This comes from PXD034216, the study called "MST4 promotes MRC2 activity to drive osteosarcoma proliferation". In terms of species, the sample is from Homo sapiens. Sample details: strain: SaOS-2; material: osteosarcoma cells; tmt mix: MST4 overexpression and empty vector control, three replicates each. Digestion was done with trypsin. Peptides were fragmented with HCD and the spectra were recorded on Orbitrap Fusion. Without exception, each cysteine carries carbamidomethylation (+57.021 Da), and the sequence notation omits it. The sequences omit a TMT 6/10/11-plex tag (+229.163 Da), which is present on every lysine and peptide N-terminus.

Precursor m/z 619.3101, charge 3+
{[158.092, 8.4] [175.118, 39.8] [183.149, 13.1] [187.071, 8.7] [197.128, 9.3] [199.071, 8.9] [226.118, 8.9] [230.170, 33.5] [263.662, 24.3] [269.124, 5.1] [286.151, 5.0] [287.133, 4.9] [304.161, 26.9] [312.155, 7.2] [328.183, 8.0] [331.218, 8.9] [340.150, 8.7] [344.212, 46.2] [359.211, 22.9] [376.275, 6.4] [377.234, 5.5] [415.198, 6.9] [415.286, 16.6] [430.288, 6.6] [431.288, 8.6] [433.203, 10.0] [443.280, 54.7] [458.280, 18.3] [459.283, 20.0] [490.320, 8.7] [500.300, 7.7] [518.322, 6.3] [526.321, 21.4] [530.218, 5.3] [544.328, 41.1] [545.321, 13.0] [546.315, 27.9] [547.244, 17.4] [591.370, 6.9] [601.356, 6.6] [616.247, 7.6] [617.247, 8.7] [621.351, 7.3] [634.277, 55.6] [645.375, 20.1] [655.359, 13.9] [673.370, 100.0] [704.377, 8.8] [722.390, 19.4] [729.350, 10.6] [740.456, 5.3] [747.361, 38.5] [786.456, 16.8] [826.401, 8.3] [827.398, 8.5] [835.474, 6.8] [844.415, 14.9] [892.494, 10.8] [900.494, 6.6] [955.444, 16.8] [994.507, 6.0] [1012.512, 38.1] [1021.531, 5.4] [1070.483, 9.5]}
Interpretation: NVTELN[-17.0265]EPLSNEER, probability 70%
Observed mass: 1854.908 Da
Annotation:
175.12: y1
304.16: y2
433.20: y3
547.24: y4
634.28: y5
747.36: y6
844.42: y7
344.21: b1
443.28: b2
544.33: b3
673.37: b4
786.46: b5
1012.51: b7
158.09: y1-NH3
286.15: y2-H2O
287.13: y2-NH3
530.22: y4-NH3
617.25: y5-NH3
729.35: y6-H2O
826.40: y7-H2O
955.44: y8-H2O
526.32: b3-H2O
655.36: b4-H2O
994.51: b7-H2O
415.29: a2
645.38: a4
340.15: internal ELN[-17.0265]
230.17: intact tag
827.40: y7-H2O iso1